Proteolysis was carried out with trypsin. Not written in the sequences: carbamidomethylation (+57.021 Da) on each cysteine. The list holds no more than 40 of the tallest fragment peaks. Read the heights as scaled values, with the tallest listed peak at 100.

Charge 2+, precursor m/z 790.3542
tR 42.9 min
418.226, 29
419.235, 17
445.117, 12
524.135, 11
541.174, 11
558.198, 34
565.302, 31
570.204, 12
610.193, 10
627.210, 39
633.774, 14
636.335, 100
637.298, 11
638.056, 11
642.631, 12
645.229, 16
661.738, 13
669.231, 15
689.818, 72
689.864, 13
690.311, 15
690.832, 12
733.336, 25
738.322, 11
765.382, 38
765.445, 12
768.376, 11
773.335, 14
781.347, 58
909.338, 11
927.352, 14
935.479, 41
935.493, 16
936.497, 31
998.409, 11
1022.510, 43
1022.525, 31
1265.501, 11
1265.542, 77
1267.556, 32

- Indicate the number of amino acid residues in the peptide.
  The peptide is 14 residues long.

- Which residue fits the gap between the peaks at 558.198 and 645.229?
  The match is serine (S): gap 87.031, residue mass 87.032.

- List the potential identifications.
  NSIY[Phospho]SGLEAFGDVK (almost certain, 99%)

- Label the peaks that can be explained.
  y(6) (636.34), y(11) (1265.54), y(12)(2+) (689.82), precursor-18(2+) (781.35), y(10) (1022.51), y(9) (935.48), b(5)-18 (627.21), y(7) (765.38), b(4) (558.20), y(5) (565.30), y(4) (418.23), y(13)(2+) (733.34), b(5) (645.23), b(8)-17 (927.35), b(4)-17 (541.17)

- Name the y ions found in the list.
  y4, y5, y6, y7, y9, y10, y11, y12 and y13.